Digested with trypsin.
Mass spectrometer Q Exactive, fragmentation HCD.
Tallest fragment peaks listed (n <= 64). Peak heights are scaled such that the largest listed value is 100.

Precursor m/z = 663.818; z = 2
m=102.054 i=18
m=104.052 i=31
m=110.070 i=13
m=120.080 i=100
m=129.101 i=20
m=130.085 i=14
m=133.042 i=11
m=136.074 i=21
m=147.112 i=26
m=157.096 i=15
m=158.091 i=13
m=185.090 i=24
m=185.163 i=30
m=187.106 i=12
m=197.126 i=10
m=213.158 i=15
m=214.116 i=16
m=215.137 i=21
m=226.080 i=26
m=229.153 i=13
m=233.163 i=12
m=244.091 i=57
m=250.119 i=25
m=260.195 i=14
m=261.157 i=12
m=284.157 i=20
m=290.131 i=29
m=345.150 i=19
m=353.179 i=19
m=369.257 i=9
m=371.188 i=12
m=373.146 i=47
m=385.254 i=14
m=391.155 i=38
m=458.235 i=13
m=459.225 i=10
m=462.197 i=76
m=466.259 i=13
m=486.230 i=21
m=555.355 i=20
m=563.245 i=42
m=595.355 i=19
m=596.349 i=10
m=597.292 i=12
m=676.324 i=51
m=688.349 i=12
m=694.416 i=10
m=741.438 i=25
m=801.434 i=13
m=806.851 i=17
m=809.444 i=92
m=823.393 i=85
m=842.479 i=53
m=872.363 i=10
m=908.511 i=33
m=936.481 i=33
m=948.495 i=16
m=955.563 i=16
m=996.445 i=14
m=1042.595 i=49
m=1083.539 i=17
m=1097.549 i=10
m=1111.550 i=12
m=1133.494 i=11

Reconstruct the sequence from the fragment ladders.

Neutral precursor mass: 1325.621 Da, from m/z 663.818 at charge 2+.

y ladder (C-terminus first), start = water + proton (19.018):
y1 147.112: +128.094 = K
y2 250.119: +103.007 = C
y4 462.197: +212.078 = a gap that may be D + P (this step gives no order)
y5 563.245: +101.048 = T
y6 676.324: +113.079 = L/I
y7 823.393: +147.069 = F
y8 936.481: +113.088 = L/I
y9 1083.539: +147.058 = F
Last y ion to MH+: 243.09 = a gap that may be D + Q, or E + N, or G + W (this step gives no order)

Take a proton (1.007) as the start and read the b series from the N-terminus:
b2 244.091: +243.084 = a gap that may be D + Q, or E + N, or G + W (this step gives no order)
b3 391.155: +147.064 = F

These steps get as far as [243.084]FLFLT[212.078]CK, leaving the gaps open. Any L could be I.

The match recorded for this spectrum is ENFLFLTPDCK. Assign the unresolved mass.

Gap 243.084 -> EN (243.086)
Gap 212.078 -> PD (212.080)
The whole peptide comes to 1325.633 Da, against 1325.621 measured.

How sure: 0.99
Fragment ions:
* 102.054 = a1
* 120.080 = immonium F
* 129.101 = y1-H2O
* 130.085 = y1-NH3
* 147.112 = y1
* 197.126 = int LT-H2O
* 215.137 = int LT
* 226.080 = b2-H2O
* 233.163 = int FL-CO
* 244.091 = b2
* 250.119 = y2
* 261.157 = int FL
* 373.146 = b3-H2O
* 391.155 = b3
* 462.197 = y4
* 486.230 = b4-H2O
* 563.245 = y5
* 676.324 = y6
* 823.393 = y7
* 936.481 = y8
* 1083.539 = y9